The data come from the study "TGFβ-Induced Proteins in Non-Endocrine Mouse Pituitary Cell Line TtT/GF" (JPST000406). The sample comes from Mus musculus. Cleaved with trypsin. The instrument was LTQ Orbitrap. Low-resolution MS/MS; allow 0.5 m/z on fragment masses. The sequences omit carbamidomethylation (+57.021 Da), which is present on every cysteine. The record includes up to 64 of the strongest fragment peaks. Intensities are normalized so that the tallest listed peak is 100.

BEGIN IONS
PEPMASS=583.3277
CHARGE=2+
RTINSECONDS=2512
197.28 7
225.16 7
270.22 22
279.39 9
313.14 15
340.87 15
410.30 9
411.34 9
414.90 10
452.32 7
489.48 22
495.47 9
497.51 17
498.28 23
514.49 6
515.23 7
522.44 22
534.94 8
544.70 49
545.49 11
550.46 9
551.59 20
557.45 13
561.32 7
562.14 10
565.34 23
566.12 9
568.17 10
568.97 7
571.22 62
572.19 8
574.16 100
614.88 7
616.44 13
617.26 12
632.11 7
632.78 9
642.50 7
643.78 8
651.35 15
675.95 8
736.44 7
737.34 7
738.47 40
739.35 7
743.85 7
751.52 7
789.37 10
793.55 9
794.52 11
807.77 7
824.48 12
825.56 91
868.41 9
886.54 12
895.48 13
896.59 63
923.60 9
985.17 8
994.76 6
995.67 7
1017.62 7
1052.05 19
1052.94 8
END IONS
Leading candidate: IGVASSEELVR(+6.02) - near certain, 99%
Monoisotopic mass: 1164.6446 Da | Precursor error: -3.2 ppm | Cleavages seen: 7 of 10 | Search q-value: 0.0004 | Protein match: Synaptosomal-associated protein 29 (Snap29, Q9ERB0) | Species: Mus musculus
Matched peaks:
574.16 parent-18^2+
825.56 y7
896.59 y8
738.47 y6
498.28 y9^2+ or b6-17
522.44 y4
270.22 b3
651.35 y5
616.44 a7
886.54 b9
868.41 b9-18
410.30 b5-18
739.35 y6 13C
995.67 y9
515.23 b6